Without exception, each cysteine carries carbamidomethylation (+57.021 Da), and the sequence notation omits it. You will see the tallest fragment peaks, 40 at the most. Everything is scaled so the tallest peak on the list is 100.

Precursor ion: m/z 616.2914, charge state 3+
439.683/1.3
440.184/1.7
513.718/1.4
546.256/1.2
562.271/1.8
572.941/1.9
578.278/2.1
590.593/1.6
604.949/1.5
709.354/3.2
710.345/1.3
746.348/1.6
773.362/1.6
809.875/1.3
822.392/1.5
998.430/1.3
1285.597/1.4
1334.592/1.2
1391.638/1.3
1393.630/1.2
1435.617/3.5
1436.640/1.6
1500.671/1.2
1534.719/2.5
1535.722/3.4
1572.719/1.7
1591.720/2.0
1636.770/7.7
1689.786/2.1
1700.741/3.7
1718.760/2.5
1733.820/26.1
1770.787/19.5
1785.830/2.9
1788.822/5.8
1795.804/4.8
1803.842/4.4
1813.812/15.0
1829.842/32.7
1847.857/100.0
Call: NPTVTTPEFLFTNAEK + a calcium ion in place of two protons (+37.947 Da) (site open)
Confidence: tentative, 40%
Other candidates: none of these - tentative, 60%
Precursor neutral mass: 1845.852 Da
Peak identities: 578.278 y15^3 | 709.354 y6 | 809.875 y14-NH3^2 | 1285.597 b11 | 1334.592 y11 | 1435.617 y12 | 1500.671 b13 | 1534.719 y13 | 1535.722 y13+i | 1700.741 b15

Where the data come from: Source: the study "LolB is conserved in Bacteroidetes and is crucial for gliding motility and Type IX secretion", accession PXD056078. In terms of species, the sample is from Flavobacterium johnsoniae. Protease used: trypsin. Run on timsTOF Pro.